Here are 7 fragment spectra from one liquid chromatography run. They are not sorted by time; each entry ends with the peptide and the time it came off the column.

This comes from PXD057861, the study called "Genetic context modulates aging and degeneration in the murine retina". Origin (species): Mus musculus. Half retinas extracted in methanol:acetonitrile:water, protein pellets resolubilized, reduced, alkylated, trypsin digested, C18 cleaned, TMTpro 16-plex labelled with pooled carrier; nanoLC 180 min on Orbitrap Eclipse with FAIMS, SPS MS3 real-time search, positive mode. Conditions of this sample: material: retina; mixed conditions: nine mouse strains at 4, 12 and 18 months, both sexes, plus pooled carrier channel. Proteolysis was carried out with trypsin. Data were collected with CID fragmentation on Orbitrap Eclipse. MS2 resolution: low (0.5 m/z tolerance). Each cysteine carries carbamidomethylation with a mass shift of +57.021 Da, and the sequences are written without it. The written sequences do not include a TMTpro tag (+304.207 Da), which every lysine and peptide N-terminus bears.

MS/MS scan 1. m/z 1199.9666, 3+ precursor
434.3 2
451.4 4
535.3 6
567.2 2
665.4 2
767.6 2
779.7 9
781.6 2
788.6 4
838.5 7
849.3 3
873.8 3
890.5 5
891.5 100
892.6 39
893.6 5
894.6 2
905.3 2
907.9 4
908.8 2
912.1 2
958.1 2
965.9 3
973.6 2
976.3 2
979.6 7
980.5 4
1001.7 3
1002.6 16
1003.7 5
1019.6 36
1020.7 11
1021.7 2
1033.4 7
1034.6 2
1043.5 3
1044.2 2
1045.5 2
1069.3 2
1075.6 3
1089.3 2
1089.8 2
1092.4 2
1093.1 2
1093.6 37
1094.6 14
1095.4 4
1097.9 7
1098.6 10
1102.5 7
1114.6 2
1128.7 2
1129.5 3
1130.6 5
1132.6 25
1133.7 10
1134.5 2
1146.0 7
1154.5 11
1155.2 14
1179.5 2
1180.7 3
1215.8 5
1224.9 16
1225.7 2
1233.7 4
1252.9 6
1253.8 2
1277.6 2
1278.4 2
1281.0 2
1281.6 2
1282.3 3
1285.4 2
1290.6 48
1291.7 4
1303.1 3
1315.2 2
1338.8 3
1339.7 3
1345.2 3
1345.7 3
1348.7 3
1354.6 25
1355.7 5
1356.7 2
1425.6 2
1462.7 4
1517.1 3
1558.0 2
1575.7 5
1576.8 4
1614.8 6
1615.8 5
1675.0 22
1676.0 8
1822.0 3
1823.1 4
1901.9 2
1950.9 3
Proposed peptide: ETPFLSNPGTNLVFEDEISALQPEVDK
Certainty: 99%
Assignments: 451.4 -> y1, 665.4 -> y3, 891.5 -> y5, 1019.6 -> y6, 1132.6 -> y7, 535.3 -> b2, 979.6 -> b6, 1093.6 -> b7, 1348.7 -> b10, 1462.7 -> b11, 1675.0 -> b13, 1822.0 -> b14, 1950.9 -> b15, 1154.5 -> b18^2, 1233.7 -> b20^2, 1354.6 -> b22^2, 1001.7 -> y6-18, 1002.6 -> y6-17, 1114.6 -> y7-18, 1075.6 -> b7-18, 1224.9 -> b20-18^2, 1290.6 -> b21^2 or y9, 980.5 -> b6 iso1, 1003.7 -> y6-17 iso1, 1020.7 -> y6 iso1, 1094.6 -> b7 iso1, 1133.7 -> y7 iso1, 1676.0 -> b13 iso1, 1823.1 -> b14 iso1
Elution time: 136.4 minutes

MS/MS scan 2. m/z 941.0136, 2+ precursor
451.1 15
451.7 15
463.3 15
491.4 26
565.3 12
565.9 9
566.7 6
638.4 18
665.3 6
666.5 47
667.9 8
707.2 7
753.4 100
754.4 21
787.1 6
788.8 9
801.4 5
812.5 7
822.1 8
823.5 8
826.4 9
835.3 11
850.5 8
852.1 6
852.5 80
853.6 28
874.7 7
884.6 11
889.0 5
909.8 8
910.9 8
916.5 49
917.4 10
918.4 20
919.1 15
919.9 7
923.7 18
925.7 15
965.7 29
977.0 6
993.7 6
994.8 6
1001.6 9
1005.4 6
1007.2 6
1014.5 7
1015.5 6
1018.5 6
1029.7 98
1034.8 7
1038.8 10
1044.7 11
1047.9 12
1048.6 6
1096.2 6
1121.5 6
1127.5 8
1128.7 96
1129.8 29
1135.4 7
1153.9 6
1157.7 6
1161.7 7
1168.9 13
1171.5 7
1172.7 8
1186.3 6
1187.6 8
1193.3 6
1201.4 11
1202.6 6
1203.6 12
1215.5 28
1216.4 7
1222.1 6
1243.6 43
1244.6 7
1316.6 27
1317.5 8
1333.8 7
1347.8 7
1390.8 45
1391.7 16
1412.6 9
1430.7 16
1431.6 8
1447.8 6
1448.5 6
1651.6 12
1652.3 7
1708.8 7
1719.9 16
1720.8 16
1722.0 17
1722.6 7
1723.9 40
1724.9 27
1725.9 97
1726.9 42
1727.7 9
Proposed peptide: WFDYLWTNK
Certainty: 99%
Assignments: 565.3 -> y2, 666.5 -> y3, 852.5 -> y4, 965.7 -> y5, 1128.7 -> y6, 1243.6 -> y7, 1390.8 -> y8, 491.4 -> b1, 638.4 -> b2, 753.4 -> b3, 916.5 -> b4, 1029.7 -> b5, 1316.6 -> b7, 1430.7 -> b8, 463.3 -> a1, 1001.6 -> a5, 754.4 -> b3 iso1, 853.6 -> y4 iso1, 917.4 -> b4 iso1, 1129.8 -> y6 iso1, 1244.6 -> y7 iso1, 1317.5 -> b7 iso1, 1391.7 -> y8 iso1, 1431.6 -> b8 iso1
Elution time: 129.3 minutes

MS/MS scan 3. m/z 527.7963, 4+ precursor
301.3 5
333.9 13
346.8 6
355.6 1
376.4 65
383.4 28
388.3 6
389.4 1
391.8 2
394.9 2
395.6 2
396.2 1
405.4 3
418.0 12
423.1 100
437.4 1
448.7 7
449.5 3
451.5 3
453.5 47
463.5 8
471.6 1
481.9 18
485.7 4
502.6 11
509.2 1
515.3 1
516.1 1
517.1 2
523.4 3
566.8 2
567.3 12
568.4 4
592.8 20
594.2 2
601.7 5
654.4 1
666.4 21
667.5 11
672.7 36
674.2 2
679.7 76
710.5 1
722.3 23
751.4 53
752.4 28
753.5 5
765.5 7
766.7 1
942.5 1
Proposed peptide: YVVVCKPMSNFR
Certainty: 99%
Assignments: 751.4 -> y6, 376.4 -> y6^2, 592.8 -> y7^2, 672.7 -> y8^2, 448.7 -> y8^3, 722.3 -> y9^2, 481.9 -> y9^3, 567.3 -> b2, 666.4 -> b3, 333.9 -> b3^2, 765.5 -> b4, 383.4 -> b4^2, 463.5 -> b5^2, 679.7 -> b6^2, 568.4 -> b2 iso1, 667.5 -> b3 iso1, 752.4 -> y6 iso1, 766.7 -> b4 iso1
Elution time: 74.5 minutes

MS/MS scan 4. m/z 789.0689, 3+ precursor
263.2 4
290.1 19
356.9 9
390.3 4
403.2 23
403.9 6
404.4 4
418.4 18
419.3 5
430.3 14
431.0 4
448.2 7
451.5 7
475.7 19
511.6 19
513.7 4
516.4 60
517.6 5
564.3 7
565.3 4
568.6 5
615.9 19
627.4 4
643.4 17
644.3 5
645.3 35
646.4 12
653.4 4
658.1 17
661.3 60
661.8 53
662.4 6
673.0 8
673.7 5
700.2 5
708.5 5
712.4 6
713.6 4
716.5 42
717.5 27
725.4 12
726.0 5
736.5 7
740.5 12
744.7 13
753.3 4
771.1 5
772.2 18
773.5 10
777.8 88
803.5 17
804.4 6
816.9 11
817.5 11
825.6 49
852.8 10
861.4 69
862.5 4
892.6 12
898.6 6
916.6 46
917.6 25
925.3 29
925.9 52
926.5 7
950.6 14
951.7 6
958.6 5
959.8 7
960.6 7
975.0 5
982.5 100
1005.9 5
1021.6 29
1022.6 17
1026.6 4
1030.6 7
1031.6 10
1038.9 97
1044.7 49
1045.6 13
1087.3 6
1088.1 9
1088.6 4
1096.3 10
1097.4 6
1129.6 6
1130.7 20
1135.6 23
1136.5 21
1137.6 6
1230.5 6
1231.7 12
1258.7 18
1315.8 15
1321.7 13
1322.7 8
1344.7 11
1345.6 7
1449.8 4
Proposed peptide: LGPACFANWQEAAELLDR
Certainty: 99%
Assignments: 290.1 -> y2, 403.2 -> y3, 516.4 -> y4, 645.3 -> y5, 716.5 -> y6, 916.6 -> y8, 1044.7 -> y9, 615.9 -> y10^2, 1344.7 -> y11, 673.0 -> y11^2, 708.5 -> y12^2, 418.4 -> b1, 643.4 -> b4, 803.5 -> b5, 950.6 -> b6, 1021.6 -> b7, 1135.6 -> b8, 1321.7 -> b9, 661.3 -> b9^2, 1449.8 -> b10, 725.4 -> b10^2, 825.6 -> b12^2, 861.4 -> b13^2, 925.9 -> b14^2, 982.5 -> b15^2, 1038.9 -> b16^2, 1096.3 -> b17^2, 627.4 -> y5-18, 1026.6 -> y9-18, 390.3 -> a1, 419.3 -> b1 iso1, 517.6 -> y4 iso1, 644.3 -> b4 iso1, 646.4 -> y5 iso1, 804.4 -> b5 iso1, 917.6 -> y8 iso1, 951.7 -> b6 iso1, 1022.6 -> b7 iso1, 1045.6 -> y9 iso1, 1322.7 -> b9 iso1, 1345.6 -> y11 iso1
Elution time: 131.6 minutes

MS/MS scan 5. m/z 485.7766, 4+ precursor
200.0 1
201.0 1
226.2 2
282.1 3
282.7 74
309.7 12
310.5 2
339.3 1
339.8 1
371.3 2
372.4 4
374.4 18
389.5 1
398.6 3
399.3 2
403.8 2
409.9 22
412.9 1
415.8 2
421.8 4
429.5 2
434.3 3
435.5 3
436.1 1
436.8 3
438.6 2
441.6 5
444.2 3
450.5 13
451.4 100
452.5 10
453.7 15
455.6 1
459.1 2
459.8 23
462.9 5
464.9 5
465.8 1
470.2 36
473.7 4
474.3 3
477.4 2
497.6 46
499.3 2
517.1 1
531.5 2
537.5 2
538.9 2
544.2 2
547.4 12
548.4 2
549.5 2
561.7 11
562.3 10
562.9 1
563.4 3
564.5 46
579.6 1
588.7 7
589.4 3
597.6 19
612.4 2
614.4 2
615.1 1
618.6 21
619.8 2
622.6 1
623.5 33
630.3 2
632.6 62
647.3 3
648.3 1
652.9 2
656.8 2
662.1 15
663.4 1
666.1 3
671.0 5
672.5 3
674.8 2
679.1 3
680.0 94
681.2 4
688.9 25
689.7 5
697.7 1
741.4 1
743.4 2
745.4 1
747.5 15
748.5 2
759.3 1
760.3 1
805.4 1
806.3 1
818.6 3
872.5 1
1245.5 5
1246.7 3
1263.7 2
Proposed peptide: ELAEAQDDSILK
Certainty: 99%
Assignments: 451.4 -> y1, 564.5 -> y2, 282.7 -> y2^2, 497.6 -> y6^2, 561.7 -> y7^2, 597.6 -> y8^2, 662.1 -> y9^2, 434.3 -> b1, 547.4 -> b2, 618.6 -> b3, 309.7 -> b3^2, 747.5 -> b4, 818.6 -> b5, 409.9 -> b5^2, 473.7 -> b6^2, 531.5 -> b7^2, 632.6 -> b9^2, 464.9 -> b6-18^2, 623.5 -> b9-18^2, 680.0 -> b10-18^2, 452.5 -> y1 iso1, 548.4 -> b2 iso1, 748.5 -> b4 iso1
Elution time: 81.6 minutes

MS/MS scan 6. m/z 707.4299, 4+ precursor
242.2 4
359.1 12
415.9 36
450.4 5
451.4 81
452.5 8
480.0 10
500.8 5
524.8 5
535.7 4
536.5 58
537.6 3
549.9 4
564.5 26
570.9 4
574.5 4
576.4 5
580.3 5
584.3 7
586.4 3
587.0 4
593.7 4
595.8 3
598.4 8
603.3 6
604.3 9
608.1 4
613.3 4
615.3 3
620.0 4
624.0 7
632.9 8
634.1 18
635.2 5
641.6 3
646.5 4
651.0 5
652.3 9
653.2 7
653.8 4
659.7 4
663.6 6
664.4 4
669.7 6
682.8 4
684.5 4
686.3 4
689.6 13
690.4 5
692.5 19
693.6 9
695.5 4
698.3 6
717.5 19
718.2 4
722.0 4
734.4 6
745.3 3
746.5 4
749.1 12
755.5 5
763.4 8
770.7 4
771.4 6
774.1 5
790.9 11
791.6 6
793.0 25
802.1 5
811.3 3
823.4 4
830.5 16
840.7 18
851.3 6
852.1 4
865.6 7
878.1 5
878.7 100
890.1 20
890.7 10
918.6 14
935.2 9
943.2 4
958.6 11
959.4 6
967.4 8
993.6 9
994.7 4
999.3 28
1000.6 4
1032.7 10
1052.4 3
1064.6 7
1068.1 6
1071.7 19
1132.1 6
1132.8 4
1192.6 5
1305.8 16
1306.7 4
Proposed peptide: NGQLIQLPVAEIVVGDIAQIK
Certainty: 99%
Assignments: 451.4 -> y1, 564.5 -> y2, 692.5 -> y3, 763.4 -> y4, 878.7 -> y14^2, 935.2 -> y15^2, 999.3 -> y16^2, 604.3 -> b3, 717.5 -> b4, 830.5 -> b5, 415.9 -> b5^2, 958.6 -> b6, 480.0 -> b6^2, 1071.7 -> b7, 536.5 -> b7^2, 790.9 -> b12^2, 840.7 -> b13^2, 890.1 -> b14^2, 918.6 -> b15^2, 1032.7 -> b17^2, 746.5 -> y4-17, 586.4 -> b3-18, 576.4 -> a3, 689.6 -> a4, 452.5 -> y1 iso1, 693.6 -> y3 iso1, 959.4 -> b6 iso1
Elution time: 152.2 minutes

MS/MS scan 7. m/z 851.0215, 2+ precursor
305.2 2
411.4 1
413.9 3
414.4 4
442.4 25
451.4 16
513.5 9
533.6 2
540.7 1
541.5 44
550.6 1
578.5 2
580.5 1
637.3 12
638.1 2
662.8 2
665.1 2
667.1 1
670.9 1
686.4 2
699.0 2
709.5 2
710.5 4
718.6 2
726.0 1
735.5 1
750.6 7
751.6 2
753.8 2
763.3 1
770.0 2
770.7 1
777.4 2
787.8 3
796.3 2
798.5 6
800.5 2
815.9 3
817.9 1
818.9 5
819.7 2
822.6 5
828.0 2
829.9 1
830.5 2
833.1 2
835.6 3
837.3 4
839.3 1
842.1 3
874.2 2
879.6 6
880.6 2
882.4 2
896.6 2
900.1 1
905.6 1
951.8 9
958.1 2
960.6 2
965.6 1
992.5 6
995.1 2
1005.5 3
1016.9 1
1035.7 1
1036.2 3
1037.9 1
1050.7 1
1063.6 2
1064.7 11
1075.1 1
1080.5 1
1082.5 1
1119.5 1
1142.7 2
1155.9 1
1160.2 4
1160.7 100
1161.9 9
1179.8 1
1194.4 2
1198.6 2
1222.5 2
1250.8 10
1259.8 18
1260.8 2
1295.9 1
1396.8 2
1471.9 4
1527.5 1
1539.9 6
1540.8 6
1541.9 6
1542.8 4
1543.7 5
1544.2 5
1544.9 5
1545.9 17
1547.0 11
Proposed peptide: HVPALELWK
Certainty: 99%
Assignments: 451.4 -> y1, 637.3 -> y2, 750.6 -> y3, 879.6 -> y4, 1160.7 -> y7, 1259.8 -> y8, 442.4 -> b1, 541.5 -> b2, 709.5 -> b4, 822.6 -> b5, 951.8 -> b6, 1064.7 -> b7, 1250.8 -> b8, 414.4 -> a1, 513.5 -> a2, 842.1 -> p-18^2, 751.6 -> y3 iso1, 880.6 -> y4 iso1, 1161.9 -> y7 iso1, 1260.8 -> y8 iso1
Elution time: 87.2 minutes